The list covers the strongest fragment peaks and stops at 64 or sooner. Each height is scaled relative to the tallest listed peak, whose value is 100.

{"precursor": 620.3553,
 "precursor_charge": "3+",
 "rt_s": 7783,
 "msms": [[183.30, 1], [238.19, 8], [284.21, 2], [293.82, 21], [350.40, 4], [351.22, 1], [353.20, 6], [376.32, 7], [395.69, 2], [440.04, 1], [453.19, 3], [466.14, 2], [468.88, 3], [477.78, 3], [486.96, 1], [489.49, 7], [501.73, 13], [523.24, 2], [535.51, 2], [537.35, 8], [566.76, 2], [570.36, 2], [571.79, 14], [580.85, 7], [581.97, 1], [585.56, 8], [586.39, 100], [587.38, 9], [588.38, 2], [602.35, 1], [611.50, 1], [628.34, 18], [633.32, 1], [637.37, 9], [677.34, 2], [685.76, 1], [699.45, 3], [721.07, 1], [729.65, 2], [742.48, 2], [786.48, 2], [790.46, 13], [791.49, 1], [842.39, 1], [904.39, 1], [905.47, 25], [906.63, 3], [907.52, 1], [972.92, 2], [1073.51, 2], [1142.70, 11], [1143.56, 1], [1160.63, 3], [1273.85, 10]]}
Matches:
#1 [TMT6plex]-NM[Oxidation]WIDPASLPLK[TMT6plex], very strong, 99%
PTMs: a TMT 6/10/11-plex tag on the N-terminus, oxidation on M2 and a TMT 6/10/11-plex tag on K12
Mass error: +0.7 ppm
Explained intensity: 80%
Bond coverage: 9 of 11
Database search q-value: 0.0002
Protein: serine--tRNA ligase (PAPYR_8621, A0ABQ8UAB9)
Protein's organism: Paratrimastix pyriformis
Neutral mass: 1858.044 Da
Order taken from the database: N1-W3
Assigned peaks: y3 586.39 | b5 905.47 | y3++ 293.82 | b9-H2O++ 628.34 | b8-H2O++ 571.79 | b4 790.46 | b6++ 501.73 | b9 1273.85 | y3 isotope 587.38 | b9++ 637.37 | b7++ 537.35 | b8++ 580.85 | y1 376.32 | y2 489.49 | y4++ 350.40 | y7-H2O++ 468.88 | y7++ 477.78 | b8 1160.63 | b5 isotope 906.63 | y4 699.45 | b7 1073.51 | b3 677.34 | y8++ 535.51 | y5 786.48 | b4 isotope 791.49

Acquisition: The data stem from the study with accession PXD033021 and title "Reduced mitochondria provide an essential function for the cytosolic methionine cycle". The sample was taken from Paratrimastix pyriformis. Conditions of this sample: material: cells; tmt channels: differential centrifugation subcellular fractions (LOPIT). The peptides come from proteins digested with trypsin. Tandem mass spectra were obtained on Orbitrap Fusion by means of CID fragmentation. Fragments were measured at unit resolution, so match them within 0.5 m/z.